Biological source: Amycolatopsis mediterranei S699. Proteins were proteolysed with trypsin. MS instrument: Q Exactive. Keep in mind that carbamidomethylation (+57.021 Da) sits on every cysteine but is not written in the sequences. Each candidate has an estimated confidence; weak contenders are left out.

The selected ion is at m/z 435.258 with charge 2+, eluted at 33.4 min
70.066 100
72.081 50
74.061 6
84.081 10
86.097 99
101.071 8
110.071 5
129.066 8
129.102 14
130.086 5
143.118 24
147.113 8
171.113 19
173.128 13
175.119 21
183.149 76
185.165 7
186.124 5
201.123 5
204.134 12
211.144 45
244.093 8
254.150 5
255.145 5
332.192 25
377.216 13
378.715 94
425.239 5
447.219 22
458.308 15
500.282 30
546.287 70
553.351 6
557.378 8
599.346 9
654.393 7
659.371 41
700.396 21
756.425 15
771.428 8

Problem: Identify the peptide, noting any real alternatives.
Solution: LPIVDGAGK [firm]

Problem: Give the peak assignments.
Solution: y1 (147.113), y2 (204.134), y4 (332.192), y5 (447.219), y6 (546.287), y7 (659.371), y8 (756.425), y8²⁺ (378.715), b2 (211.144), y1-H2O (129.102), y1-NH3 (130.086), y2-H2O (186.124), a2 (183.149), GA-CO internal (101.071), GA internal (129.066), DGA internal (244.093), PIVD internal (425.239), imm. P (70.066), imm. V (72.081), imm. K-NH3 (84.081), imm. L/I (86.097)

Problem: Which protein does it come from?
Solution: Inosine-5'-monophosphate dehydrogenase (guaB, A0A9R0NRH9), residues 192 to 200.

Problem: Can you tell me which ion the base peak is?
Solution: At m/z 70.066: imm. P, corresponding to the immonium ion of proline.